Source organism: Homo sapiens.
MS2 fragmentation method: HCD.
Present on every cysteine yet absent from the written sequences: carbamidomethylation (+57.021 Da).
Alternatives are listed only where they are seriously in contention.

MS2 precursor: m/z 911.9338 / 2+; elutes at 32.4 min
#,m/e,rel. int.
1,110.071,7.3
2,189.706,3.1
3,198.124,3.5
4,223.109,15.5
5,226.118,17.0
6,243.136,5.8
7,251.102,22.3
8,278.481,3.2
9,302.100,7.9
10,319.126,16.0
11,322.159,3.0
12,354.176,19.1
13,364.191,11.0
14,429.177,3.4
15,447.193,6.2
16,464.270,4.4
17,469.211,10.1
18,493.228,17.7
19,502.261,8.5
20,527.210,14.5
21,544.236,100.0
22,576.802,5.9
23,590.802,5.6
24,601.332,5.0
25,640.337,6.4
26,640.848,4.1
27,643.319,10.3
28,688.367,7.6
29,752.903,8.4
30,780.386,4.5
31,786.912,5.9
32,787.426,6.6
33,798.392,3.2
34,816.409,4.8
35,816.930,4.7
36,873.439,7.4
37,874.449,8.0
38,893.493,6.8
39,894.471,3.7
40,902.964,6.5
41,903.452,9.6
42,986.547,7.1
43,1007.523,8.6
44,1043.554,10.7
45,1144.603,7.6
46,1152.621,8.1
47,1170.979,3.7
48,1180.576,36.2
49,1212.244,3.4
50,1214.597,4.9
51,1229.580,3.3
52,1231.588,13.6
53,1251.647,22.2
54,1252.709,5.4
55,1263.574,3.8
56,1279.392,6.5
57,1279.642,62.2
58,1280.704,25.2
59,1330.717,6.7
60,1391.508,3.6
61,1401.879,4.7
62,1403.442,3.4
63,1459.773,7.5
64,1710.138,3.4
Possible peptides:
#1 SYIEVSHGLGHVPQQN[+0.9840]G	90%
Mods: deamidation on N16; Chemical formula: C79H119N23O27; Calculated mass: 1821.8646 Da; Error: -6.3 ppm; Intensity explained: 60%; Observed mass: 1821.853 Da
Ions assigned:
  110.07 Imm-H
  198.12 int. PQ-CO
  223.11 a2
  226.12 int. PQ
  243.14 int. IE
  251.10 b2
  302.10 y3-NH3
  319.13 y3
  354.18 int. PQQ
  364.19 b3
  429.18 y4-H2O
  493.23 b4
  527.21 y5-NH3
  544.24 y5
  590.80 b11 2+
  640.34 b12 2+
  798.39 b7-H2O
  1180.58 b11
  1231.59 y12
  1251.65 a12
  1279.64 b12